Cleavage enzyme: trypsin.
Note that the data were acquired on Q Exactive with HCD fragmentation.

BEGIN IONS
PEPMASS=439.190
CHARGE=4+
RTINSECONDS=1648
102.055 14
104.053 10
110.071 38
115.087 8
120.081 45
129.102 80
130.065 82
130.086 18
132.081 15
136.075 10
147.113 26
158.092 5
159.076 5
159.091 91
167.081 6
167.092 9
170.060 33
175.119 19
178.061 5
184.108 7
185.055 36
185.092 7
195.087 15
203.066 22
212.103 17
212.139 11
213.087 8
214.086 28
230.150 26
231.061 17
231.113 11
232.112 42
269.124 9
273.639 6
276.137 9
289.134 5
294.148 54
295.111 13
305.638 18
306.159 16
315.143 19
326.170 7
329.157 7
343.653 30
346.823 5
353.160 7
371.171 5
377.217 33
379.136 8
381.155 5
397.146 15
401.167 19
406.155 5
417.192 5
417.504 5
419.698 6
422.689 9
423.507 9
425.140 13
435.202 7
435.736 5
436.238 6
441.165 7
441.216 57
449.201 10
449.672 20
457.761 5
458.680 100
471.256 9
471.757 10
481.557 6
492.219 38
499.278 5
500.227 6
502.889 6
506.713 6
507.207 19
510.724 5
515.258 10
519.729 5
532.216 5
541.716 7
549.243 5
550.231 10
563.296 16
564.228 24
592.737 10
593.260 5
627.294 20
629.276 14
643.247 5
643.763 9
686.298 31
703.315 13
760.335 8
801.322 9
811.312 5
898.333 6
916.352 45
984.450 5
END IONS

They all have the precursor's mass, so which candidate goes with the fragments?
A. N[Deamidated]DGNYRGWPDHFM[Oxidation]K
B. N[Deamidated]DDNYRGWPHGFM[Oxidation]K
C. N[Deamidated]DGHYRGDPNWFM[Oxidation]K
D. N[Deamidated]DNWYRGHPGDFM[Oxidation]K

Option C.

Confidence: confident, 98%
Matched peaks:
147.11: y1
294.15: y2
441.22: y3
627.29: y4
371.17: y5^2
419.70: y6^2
231.06: b2
425.14: b4
801.32: b7
401.17: b7^2
916.35: b8
458.68: b8^2
507.21: b9^2
564.23: b10^2
129.10: y1-H2O
130.09: y1-NH3
230.15: y2-CH4SO
276.14: y2-H2O
377.22: y3-CH4SO
563.30: y4-CH4SO
305.64: y4-NH3^2
898.33: b8-H2O
449.67: b8-H2O^2
203.07: a2
397.15: a4
167.09: int. GH-CO
184.11: int. PN-CO
185.09: int. DP-CO
195.09: int. GH
212.10: int. PN
213.09: int. DP
295.11: int. FM[Oxidation]
329.16: int. RGD
492.22: int. YRGD
104.05: M immonium
110.07: H immonium
120.08: F immonium
136.08: Y immonium
159.09: W immonium